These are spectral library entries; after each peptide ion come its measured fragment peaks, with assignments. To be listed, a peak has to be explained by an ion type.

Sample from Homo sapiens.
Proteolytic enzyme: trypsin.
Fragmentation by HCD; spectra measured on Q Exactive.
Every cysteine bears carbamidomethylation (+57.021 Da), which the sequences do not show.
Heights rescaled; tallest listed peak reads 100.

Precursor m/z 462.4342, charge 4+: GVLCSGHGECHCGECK
129.103	100	a2
130.087	4	y1-NH3
133.044	5	Imm-C(cam)
147.113	8	y1
157.098	12	b2
274.123	4	int. LC
307.144	11	y2
493.211	5	y4
526.518	12	y13^3
564.213	5	y14^3
568.701	7	y9^2
637.232	6	y10^2
653.240	7	y5
665.743	4	y11^2
709.257	17	y12^2
789.273	13	y13^2
1136.396	6	y9
ID confidence: confident, 99%

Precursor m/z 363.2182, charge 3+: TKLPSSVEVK
129.103	100	y1-H2O
130.087	29	y1-NH3
147.113	59	y1
230.150	33	b2
246.182	56	y2
316.151	19	int. SVE
325.225	22	b3-H2O
343.236	36	b3
357.214	61	b7^2
375.225	30	y3
474.295	17	y4
561.326	39	y5
648.358	14	y6
ID confidence: confident, 99%

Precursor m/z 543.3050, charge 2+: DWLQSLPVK
129.103	8	y1-H2O
147.113	20	y1
159.092	31	Imm-W
169.134	12	int. PV-CO
197.129	10	int. PV
242.151	7	int. LQ
274.119	100	a2
284.104	36	b2-H2O
302.115	91	b2
329.183	8	int. LQS
343.235	95	y3
415.199	15	b3
456.319	10	y4
654.384	24	y6-NH3
671.411	34	y6
784.495	67	y7
ID confidence: confident, 99%

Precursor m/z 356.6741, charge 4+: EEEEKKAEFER
120.081	96	Imm-F
175.120	80	y1
241.083	42	b2-H2O
286.152	61	y2-H2O
304.163	100	y2
451.232	73	y3
562.265	20	y4-H2O
580.274	18	y4
651.312	21	y5
ID confidence: confident, 99%

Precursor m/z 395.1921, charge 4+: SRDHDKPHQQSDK
129.103	100	y1-H2O
130.087	47	y1-NH3
147.113	34	y1
239.612	13	b4-H2O^2
248.618	29	b4^2
294.144	18	y5-H2O^2
306.132	22	b5^2
325.160	16	b8^3
349.172	24	y3
359.168	34	b3
370.180	16	b6^2
390.938	14	precursor-NH3^4
391.187	14	precursor-NH3^4 13C
407.200	15	y10^3
420.205	20	y7^2
487.235	37	b8^2
496.228	14	b4
588.265	15	y5-NH3
611.255	31	b5
839.404	12	y7
ID confidence: confident, 99%

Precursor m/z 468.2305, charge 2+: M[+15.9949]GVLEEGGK
129.103	58	y1-H2O
147.113	20	y1
205.065	34	b2
240.135	22	b3-CH4SO
261.157	34	y3
304.134	48	b3
372.190	14	y4-H2O
390.200	34	y4
394.710	29	y8^2
436.231	91	precursor-CH4SO^2
519.243	35	y5
632.327	100	y6
731.397	18	y7
788.417	40	y8
ID confidence: confident, 99%